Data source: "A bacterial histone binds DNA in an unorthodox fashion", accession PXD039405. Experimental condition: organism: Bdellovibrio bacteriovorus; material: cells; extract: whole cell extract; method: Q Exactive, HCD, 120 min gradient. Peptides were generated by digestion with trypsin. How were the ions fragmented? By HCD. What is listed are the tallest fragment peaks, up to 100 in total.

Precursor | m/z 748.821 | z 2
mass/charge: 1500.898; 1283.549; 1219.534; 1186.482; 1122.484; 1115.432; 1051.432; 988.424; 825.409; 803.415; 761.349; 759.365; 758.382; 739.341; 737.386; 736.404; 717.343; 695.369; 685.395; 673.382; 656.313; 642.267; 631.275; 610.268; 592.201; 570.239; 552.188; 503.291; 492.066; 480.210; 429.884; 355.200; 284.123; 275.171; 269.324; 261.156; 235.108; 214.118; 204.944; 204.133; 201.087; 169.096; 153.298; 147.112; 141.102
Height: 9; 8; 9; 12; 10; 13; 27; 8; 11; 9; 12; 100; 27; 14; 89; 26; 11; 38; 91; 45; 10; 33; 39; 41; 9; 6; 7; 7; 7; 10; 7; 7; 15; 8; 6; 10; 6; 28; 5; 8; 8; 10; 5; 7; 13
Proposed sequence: VNPADGTM(ox)TNM(ox)EGK, highly likely, 90%
Modifications: oxidation on M8 and oxidation on M11
Molecular formula: C58H97N17O25S2
Intensity explained: 20%
Backbone bonds with an ion: 6 of 13
Order not shown by the fragments: V1-N2, D5-N10, M11-E12
Annotated peaks:
- 147.112: y1
- 204.133: y2
- 480.210: y4
- 1115.432: y10
- 1186.482: y11
- 642.267: y12++
- 214.118: b2
- 1051.432: y10-CH4SO
- 610.268: y12-CH4SO++